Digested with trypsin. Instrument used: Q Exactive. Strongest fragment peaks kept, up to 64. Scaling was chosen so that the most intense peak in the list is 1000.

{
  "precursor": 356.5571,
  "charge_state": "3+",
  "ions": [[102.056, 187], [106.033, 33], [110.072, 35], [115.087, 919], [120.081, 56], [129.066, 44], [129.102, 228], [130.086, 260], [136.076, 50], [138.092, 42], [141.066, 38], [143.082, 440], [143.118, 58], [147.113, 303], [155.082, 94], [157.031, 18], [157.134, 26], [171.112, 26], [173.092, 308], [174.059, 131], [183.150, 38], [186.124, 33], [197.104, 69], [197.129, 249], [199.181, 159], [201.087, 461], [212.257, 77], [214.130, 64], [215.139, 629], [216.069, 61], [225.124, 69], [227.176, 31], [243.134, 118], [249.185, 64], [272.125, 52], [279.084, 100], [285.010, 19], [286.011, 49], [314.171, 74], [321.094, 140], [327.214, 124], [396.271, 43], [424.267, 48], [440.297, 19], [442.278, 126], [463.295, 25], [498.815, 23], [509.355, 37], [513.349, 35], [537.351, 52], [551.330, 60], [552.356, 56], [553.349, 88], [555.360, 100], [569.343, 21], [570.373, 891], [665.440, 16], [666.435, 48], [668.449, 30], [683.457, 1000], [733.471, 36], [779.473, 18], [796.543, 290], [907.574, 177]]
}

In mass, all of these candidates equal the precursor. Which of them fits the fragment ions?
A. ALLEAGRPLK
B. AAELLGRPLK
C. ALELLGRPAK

Selected: B, AAELLGRPLK. Matched b and y ions: 5 for A, 9 for B and 4 for C.

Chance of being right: 99%
Fragment annotation:
  102.056 imm E
  115.087 a2
  129.102 y1-18
  130.086 y1-17
  143.082 b2
  143.118 int(LG-28)
  147.113 y1
  171.112 int(LG)
  173.092 int(AE-28)
  199.181 int(LL-28)
  201.087 int(AE)
  214.130 int(GR)
  215.139 int(EL-28)
  225.124 int(EL-18)
  227.176 int(LL)
  243.134 int(EL)
  272.125 b3
  314.171 int(AEL)
  327.214 int(LGR)
  424.267 int(LGRP)
  440.297 int(LLGR)
  463.295 y8(2+)
  498.815 y9(2+)
  513.349 y4
  553.349 y5-17
  570.373 y5
  666.435 y6-17
  683.457 y6
  796.543 y7
  907.574 y8-18